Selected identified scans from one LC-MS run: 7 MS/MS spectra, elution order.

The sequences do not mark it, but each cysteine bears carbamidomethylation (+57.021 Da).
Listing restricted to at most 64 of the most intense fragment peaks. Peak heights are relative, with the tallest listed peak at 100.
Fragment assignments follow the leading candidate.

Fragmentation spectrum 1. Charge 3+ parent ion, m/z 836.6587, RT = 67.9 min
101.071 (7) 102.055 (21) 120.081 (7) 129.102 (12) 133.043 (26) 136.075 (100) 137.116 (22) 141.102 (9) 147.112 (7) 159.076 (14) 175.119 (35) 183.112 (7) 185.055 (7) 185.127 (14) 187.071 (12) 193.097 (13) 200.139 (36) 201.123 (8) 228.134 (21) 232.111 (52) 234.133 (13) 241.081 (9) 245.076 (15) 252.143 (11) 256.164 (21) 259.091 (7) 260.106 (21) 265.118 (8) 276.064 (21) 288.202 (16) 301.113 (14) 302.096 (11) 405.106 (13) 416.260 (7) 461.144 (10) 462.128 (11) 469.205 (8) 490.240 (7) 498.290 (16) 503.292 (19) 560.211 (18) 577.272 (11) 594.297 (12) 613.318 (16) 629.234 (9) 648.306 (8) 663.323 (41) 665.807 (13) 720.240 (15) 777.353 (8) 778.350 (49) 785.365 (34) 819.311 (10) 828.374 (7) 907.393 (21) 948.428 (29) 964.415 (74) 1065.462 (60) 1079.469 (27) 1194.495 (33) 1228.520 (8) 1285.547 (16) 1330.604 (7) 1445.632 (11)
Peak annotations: 175.12 y(1), 288.20 y(2), 416.26 y(3), 503.29 y(4), 663.32 y(5), 778.35 y(6), 907.39 y(7), 964.42 y(8), 1065.46 y(9), 1228.52 y(10), 1285.55 y(11), 260.11 b(2), 560.21 b(5), 720.24 b(6), 819.31 b(7), 133.04 a(1), 232.11 a(2), 159.08 internal TG, 187.07 internal EG, 245.08 internal DE, 265.12 internal YT, 276.06 internal CD, 301.11 internal N[Deamidated]GQ, 302.10 internal DEG, 405.11 internal CDE, 461.14 internal N[Deamidated]GQC, 462.13 internal CDEG, 101.07 Imm-Q, 102.06 Imm-E, 136.08 Imm-Y
Sequence: CVN[Deamidated]GQCVCDEGYTGEDCSQLR (0.85); else CVNGQ[Deamidated]CVCDEGYTGEDCSQLR (0.10)
The doubt is over which residue is modified.
Formula: C96H150N30O41S4
Calculated mass: 2506.9458 Da
Protein: Tenascin (TNC, P24821)
Residues the ladder does not order: C1-V2, N3-Q5, C8-E10

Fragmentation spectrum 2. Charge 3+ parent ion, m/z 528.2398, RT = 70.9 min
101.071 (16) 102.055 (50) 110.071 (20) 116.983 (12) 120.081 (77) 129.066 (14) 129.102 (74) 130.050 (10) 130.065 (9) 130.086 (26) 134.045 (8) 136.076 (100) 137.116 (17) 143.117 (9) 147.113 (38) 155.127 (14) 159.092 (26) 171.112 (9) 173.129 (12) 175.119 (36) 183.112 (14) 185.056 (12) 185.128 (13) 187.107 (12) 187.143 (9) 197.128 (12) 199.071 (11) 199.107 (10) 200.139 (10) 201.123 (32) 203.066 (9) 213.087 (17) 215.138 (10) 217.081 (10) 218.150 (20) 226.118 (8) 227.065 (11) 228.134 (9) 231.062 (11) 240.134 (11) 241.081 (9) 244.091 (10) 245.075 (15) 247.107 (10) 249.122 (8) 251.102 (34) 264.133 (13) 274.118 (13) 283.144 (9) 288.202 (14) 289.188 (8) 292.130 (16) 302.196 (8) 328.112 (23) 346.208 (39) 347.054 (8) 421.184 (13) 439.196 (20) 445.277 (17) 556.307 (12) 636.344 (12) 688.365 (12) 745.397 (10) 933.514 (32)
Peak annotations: 147.11 y(1), 218.15 y(2), 289.19 y(3), 346.21 y(4), 445.28 y(5), 688.37 y(7), 292.13 b(2), 439.20 b(3), 129.10 y(1)-H2O, 130.09 y(1)-NH3, 200.14 y(2)-H2O, 201.12 y(2)-NH3, 556.31 y(6)-NH3, 274.12 b(2)-H2O, 421.18 b(3)-H2O, 101.07 a(1), 264.13 a(2), 228.13 internal VGA, 328.11 internal PN[Deamidated]D, 102.06 Imm-E, 120.08 Imm-F, 136.08 Imm-Y
Sequence: QYFPN[Deamidated]DEDQVGAAK (0.95)
Formula: C69H99N17O26
Calculated mass: 1581.6947 Da
Protein: Prolyl 4-hydroxylase subunit alpha-1 (P4HA1, P13674)
Residues the ladder does not order: Q1-Y2, P4-E7, D8-Q9

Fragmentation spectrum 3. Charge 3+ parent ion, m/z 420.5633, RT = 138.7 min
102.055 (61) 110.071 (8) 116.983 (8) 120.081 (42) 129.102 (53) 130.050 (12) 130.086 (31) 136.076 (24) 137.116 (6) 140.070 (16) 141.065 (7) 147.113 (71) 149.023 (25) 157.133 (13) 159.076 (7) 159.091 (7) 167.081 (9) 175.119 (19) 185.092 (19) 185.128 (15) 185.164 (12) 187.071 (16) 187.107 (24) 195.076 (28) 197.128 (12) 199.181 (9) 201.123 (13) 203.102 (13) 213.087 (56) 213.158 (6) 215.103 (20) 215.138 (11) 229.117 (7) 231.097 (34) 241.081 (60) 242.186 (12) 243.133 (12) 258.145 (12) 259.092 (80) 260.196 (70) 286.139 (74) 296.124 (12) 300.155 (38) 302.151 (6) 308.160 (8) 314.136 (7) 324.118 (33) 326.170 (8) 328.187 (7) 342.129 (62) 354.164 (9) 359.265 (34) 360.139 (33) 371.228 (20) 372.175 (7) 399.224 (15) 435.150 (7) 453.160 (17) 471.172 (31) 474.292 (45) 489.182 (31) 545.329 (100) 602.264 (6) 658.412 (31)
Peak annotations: 147.11 y(1), 260.20 y(2), 359.27 y(3), 474.29 y(4), 545.33 y(5), 658.41 y(6), 231.10 b(2), 360.14 b(3), 489.18 b(4), 602.26 b(5), 129.10 y(1)-H2O, 130.09 y(1)-NH3, 242.19 y(2)-H2O, 213.09 b(2)-H2O, 342.13 b(3)-H2O, 471.17 b(4)-H2O, 102.06 a(1), 203.10 a(2), 157.13 internal LA-CO, 159.08 internal AD-CO, 185.13 internal LA, 185.16 internal VL-CO, 187.07 internal AD, 187.11 internal DV-CO, 213.16 internal VL, 215.10 internal DV, 215.14 internal EI-CO, 241.08 internal EE-H2O, 243.13 internal EI, 259.09 internal EE, 286.14 internal ADV, 300.16 internal LAD, 328.19 internal DVL, 354.16 internal EEI-H2O, 372.18 internal EEI, 399.22 internal LADV
Sequence: ETEEILADVLK (0.99)
Formula: C55H94N12O21
Calculated mass: 1258.6656 Da
Protein: Eukaryotic translation initiation factor 6 (EIF6, P56537)
Residues the ladder does not order: E1-T2

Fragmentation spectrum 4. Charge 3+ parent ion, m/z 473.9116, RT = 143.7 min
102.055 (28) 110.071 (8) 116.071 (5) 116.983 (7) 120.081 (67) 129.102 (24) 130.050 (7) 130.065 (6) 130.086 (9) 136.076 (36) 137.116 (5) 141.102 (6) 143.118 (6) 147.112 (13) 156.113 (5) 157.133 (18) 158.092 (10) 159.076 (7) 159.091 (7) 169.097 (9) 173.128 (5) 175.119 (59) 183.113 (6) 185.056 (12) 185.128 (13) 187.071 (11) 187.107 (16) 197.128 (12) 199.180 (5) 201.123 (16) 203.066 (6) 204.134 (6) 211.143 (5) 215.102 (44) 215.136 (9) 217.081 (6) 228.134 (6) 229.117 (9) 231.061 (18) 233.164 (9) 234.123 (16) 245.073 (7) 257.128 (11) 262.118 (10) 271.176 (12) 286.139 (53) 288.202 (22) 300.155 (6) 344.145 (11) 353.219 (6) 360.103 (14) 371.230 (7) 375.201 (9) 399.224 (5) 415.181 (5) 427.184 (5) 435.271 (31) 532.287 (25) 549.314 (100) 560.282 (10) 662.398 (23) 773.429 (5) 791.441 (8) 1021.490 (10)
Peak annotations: 175.12 y(1), 288.20 y(2), 435.27 y(3), 549.31 y(4), 662.40 y(5), 791.44 y(6), 1021.49 y(8), 215.10 b(2), 286.14 b(3), 399.22 b(4), 158.09 y(1)-NH3, 271.18 y(2)-NH3, 532.29 y(4)-NH3, 773.43 y(6)-H2O, 187.11 a(2), 371.23 a(4), 157.13 internal AL-CO, 159.08 internal DA-CO, 185.13 internal AL, 187.07 internal DA, 201.12 internal LN[Deamidated]-CO, 203.07 internal N[Deamidated]D-CO, 228.13 internal IN, 229.12 internal LN[Deamidated], 231.06 internal N[Deamidated]D, 234.12 internal NF-CO, 262.12 internal NF, 300.16 internal DAL, 344.15 internal LN[Deamidated]D, 360.10 internal N[Deamidated]DE, 375.20 internal INF, 415.18 internal DALN[Deamidated], 102.06 Imm-E, 120.08 Imm-F
Sequence: VDALN[Deamidated]DEINFLR (0.95)
Formula: C62H98N16O22
Calculated mass: 1418.7042 Da
Protein: Keratin, type II cytoskeletal 7 (KRT7, P08729)
Residues the ladder does not order: V1-D2, N5-D6

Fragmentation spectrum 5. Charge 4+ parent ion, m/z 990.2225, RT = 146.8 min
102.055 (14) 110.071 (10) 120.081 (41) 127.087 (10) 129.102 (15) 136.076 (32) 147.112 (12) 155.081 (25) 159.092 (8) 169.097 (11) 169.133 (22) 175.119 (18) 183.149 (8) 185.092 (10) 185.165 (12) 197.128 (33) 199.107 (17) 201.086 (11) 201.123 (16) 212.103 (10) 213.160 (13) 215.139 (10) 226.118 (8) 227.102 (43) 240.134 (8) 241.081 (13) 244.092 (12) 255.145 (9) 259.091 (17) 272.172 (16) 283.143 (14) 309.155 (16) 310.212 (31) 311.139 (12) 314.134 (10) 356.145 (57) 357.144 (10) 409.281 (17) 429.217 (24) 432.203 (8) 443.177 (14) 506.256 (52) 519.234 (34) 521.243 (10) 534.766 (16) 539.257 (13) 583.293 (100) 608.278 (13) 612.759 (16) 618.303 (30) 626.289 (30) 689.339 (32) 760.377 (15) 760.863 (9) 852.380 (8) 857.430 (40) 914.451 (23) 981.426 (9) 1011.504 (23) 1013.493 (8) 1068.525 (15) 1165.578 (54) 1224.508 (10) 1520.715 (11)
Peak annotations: 175.12 y(1), 272.17 y(2), 432.20 y(3), 519.23 y(4), 618.30 y(5), 689.34 y(6), 760.38 y(7), 857.43 y(8), 429.22 y(8) 2+, 914.45 y(9), 1011.50 y(10), 506.26 y(10) 2+, 1068.53 y(11), 534.77 y(11) 2+, 1165.58 y(12), 583.29 y(12) 2+, 1520.72 y(15), 760.86 y(15) 2+, 539.26 b(6), 626.29 b(7), 852.38 b(9), 981.43 b(10), 1224.51 b(12), 612.76 b(12) 2+, 255.15 y(2)-NH3, 521.24 b(6)-H2O, 608.28 b(7)-H2O, 127.09 internal PG-CO, 155.08 internal PG, 169.10 internal PA, 169.13 internal PV-CO, 185.09 internal SP, 185.17 internal VL-CO, 197.13 internal PV, 199.11 internal PE-CO, 201.09 internal AE, 201.12 internal SL, 212.10 internal GPG, 213.16 internal VL, 226.12 internal GPA, 227.10 internal PE, 240.13 internal PAA, 241.08 internal EE-H2O, 244.09 internal EN, 259.09 internal EE, 309.16 internal PGPG, 310.21 internal PVL, 314.13 internal SPE, 356.15 internal PEE, 409.28 internal PVLV, 443.18 internal SPEE, 102.06 Imm-E, 110.07 Imm-H, 120.08 Imm-F
Sequence: SGGHSLSPEENEFAEEEPVLVLSPEEPGPGPAAVSCPR (0.90)
Formula: C170H261N45O62S
Calculated mass: 3956.8374 Da
Protein: Podocan (PODN, Q7Z5L7)
Residues the ladder does not order: S1-L6, P8-E9, N11-E12, F13-S23, P24-E26

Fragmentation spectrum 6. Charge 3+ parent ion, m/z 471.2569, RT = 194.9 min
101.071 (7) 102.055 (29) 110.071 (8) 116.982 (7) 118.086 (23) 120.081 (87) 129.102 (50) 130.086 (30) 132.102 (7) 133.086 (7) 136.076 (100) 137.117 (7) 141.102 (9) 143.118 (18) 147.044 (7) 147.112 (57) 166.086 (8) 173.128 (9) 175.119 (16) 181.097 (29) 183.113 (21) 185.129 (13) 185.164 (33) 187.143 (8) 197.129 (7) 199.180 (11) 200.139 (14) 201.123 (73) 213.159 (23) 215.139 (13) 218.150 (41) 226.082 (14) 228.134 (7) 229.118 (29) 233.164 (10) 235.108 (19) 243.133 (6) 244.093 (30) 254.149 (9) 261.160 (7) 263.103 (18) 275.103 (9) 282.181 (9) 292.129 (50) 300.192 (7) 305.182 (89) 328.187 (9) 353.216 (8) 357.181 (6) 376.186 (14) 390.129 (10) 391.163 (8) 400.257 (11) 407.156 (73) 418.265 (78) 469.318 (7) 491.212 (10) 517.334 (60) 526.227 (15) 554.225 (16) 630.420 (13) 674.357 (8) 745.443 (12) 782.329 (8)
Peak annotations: 147.11 y(1), 218.15 y(2), 305.18 y(3), 418.27 y(4), 517.33 y(5), 630.42 y(6), 745.44 y(7), 292.13 b(2), 407.16 b(3), 554.23 b(4), 782.33 b(6), 129.10 y(1)-H2O, 130.09 y(1)-NH3, 200.14 y(2)-H2O, 201.12 y(2)-NH3, 400.26 y(4)-H2O, 275.10 b(2)-NH3, 390.13 b(3)-NH3, 526.23 a(4), 185.16 internal IV-CO, 213.16 internal IV, 229.12 internal LD, 233.16 internal FL-CO, 235.11 internal DF-CO, 244.09 internal QD, 261.16 internal FL, 263.10 internal DF, 282.18 internal VLS-H2O, 300.19 internal VLS, 328.19 internal DIV, 376.19 internal DFL, 391.16 internal QDF, 491.21 internal DFLD, 101.07 Imm-Q, 120.08 Imm-F, 136.08 Imm-Y
Sequence: YQDFLDIVLSAK (0.99)
Formula: C66H102N14O20
Calculated mass: 1410.7395 Da
Protein: Cytochrome P450 4X1 (CYP4X1, Q8N118)
Residues the ladder does not order: Y1-Q2

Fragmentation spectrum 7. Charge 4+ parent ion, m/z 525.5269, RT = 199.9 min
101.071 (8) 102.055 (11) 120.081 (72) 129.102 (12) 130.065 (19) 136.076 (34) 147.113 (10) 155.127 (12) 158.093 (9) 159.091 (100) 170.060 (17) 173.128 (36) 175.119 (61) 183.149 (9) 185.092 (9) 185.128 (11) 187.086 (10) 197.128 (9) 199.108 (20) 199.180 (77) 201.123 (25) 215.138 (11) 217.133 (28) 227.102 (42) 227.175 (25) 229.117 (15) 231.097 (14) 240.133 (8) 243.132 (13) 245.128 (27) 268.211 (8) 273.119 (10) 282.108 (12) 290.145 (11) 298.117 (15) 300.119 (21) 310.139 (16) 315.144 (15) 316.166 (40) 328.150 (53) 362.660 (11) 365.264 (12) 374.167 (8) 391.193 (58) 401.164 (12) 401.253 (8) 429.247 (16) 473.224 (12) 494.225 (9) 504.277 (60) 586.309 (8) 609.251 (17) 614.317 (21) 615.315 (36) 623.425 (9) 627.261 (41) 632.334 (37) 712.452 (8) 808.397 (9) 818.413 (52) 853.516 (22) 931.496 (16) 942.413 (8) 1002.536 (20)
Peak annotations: 175.12 y(1), 290.15 y(2), 391.19 y(3), 504.28 y(4), 632.33 y(5), 818.41 y(6), 931.50 y(7), 1002.54 y(8), 227.18 b(2), 158.09 y(1)-NH3, 273.12 y(2)-NH3, 374.17 y(3)-NH3, 615.32 y(5)-NH3, 199.18 a(2), 185.09 internal PS, 185.13 internal AI, 197.13 internal IT-H2O, 199.11 internal TP, 215.14 internal IT, 217.13 internal PF-CO, 227.10 internal PE, 231.10 internal ET, 245.13 internal PF, 282.11 internal PSD-H2O, 300.12 internal PSD, 310.14 internal PET-H2O, 315.14 internal WQ, 316.17 internal PFA, 328.15 internal PET, 401.16 internal TPSD, 429.25 internal PFAI, 627.26 internal PETPSD, 101.07 Imm-Q, 102.06 Imm-E, 120.08 Imm-F, 159.09 Imm-W
Sequence: LLPETPSDPFAIWQITDR (0.99)
Formula: C97H147N23O29
Calculated mass: 2098.0735 Da
Protein: Collagen alpha-1(XII) chain (COL12A1, Q99715)
Residues the ladder does not order: P3-F10

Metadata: Sample species: Homo sapiens. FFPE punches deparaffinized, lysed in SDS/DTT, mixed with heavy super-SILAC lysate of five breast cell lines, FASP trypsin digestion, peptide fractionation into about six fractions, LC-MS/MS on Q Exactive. Conditions of this sample: material: breast tumour tissue (FFPE) spiked with super-SILAC mix. Enzymatic digestion was performed using trypsin. The fragments were produced by HCD.